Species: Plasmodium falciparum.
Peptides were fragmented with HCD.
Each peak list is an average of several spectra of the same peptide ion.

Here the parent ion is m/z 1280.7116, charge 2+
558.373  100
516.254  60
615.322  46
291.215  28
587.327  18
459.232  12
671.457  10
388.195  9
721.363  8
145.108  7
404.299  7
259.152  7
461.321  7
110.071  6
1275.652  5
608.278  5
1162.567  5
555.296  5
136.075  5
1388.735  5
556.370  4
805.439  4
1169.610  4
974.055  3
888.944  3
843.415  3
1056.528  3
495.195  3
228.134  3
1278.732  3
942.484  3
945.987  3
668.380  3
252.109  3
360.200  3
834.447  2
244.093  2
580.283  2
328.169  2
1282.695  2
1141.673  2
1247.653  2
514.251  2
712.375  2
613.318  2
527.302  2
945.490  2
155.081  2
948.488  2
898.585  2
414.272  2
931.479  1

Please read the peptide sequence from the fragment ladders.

Precursor neutral mass is 2559.409 Da (m/z 1280.7116, charge state 2+).

y series, C-terminal residue first, counted from water plus a proton (19.018):
y1 291.215: +272.197 = K(+144.10)
y2 404.299: +113.084 = L/I
y3 461.321: +57.022 = G
y4 558.373: +97.052 = P
y5 671.457: +113.084 = L/I
y7 898.585: +227.128 = a gap, perhaps A + R, or L/I + N, or Q + V
y9 1141.673: +243.088 = a gap, perhaps D + Q, or E + N, or G + W
y10 1278.732: +137.059 = H
The gap from the last y ion to the whole peptide (MH+) is 1281.68, which corresponds to an unassigned stretch

Start at 1.007 (a proton) and follow the b series from the N-terminus:
b1 259.152: +258.145 = N with the terminal +144.10
b2 388.195: +129.043 = E
b3 459.232: +71.037 = A
b4 516.254: +57.022 = G
b5 615.322: +99.068 = V
b6 712.375: +97.053 = P
b7 843.415: +131.040 = M
b8 942.484: +99.069 = V
b9 1056.528: +114.044 = N
b10 1169.610: +113.082 = L/I
b11 1282.695: +113.085 = L/I

So far the sequence reads [iTRAQ4plex]-NEAGVPMVNLLH[243.088 Da][227.128 Da]LPGLK[iTRAQ4plex], with masses in place of the unread parts. Read L as L or I.

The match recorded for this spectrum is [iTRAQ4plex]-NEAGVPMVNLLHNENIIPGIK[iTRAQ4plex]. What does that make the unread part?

243.088: NE, 243.086 by calculation
227.128: NI, 227.127 by calculation
Its calculated mass is 2559.409 Da, and the precursor gives 2559.409.

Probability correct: 0.99
Annotated peaks: 558.373 [y4], 516.254 [b4], 615.322 [b5], 291.215 [y1], 587.327 [a5], 459.232 [b3], 671.457 [y5], 388.195 [b2], 145.108 [whole tag], 404.299 [y2], 259.152 [b1], 461.321 [y3], 110.071 [immonium H], 555.296 [PMVNL internal], 1169.610 [b10], 888.944 [b15++], 843.415 [b7], 1056.528 [b9], 495.195 [HNEN internal], 228.134 [NL internal], 1278.732 [y10], 942.484 [b8], 945.987 [b16++ isotope], 668.380 [PMVNLL internal], 252.109 [HN internal], 360.200 [a2], 244.093 [NE internal], 328.169 [VPM internal], 1282.695 [b11], 1141.673 [y9], 712.375 [b6], 945.490 [b16++], 155.081 [PG internal], 898.585 [y7]